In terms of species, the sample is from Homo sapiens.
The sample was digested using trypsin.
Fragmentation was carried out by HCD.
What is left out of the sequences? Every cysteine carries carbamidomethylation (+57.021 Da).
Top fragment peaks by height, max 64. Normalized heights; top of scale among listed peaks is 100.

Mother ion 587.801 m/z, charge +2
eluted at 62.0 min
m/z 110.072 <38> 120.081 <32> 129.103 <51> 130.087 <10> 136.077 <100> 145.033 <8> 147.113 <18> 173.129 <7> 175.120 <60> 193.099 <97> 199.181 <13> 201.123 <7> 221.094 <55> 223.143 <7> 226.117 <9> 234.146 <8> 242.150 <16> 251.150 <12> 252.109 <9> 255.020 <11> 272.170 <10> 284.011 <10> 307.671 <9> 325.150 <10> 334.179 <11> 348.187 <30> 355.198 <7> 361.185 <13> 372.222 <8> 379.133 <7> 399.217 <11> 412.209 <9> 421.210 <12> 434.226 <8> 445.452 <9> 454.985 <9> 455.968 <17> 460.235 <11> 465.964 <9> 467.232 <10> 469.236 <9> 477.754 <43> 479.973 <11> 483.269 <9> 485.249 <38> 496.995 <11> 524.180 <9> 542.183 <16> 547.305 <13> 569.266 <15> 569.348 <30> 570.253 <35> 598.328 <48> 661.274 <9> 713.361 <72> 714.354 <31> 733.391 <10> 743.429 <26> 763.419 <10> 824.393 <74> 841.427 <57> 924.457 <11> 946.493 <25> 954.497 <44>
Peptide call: GYIQDLHNSK - 99%
Modified residues: none | Calculated monoisotopic mass: 1173.5778 Da | Backbone bonds with an ion: 8 of 9 | Source protein: Chondroitin sulfate synthase 3 (CHSY3, Q70JA7) | Taxon: Homo sapiens | Precursor neutral mass: 1173.587 Da
Peak assignments: y1 147.11; y2 234.15; y3 348.19; y4 485.25; y5 598.33; y6 713.36; y7 841.43; y7^2+ 421.21; y8 954.50; y8^2+ 477.75; b2 221.09; b3 334.18; y1-H2O 129.10; y1-NH3 130.09; y4-H2O 467.23; y7-NH3 824.39; y7-H2O^2+ 412.21; y8-NH3^2+ 469.24; a2 193.10; internal IQ 242.15; internal LH 251.15; internal HN 252.11; imm(H) 110.07; imm(Y) 136.08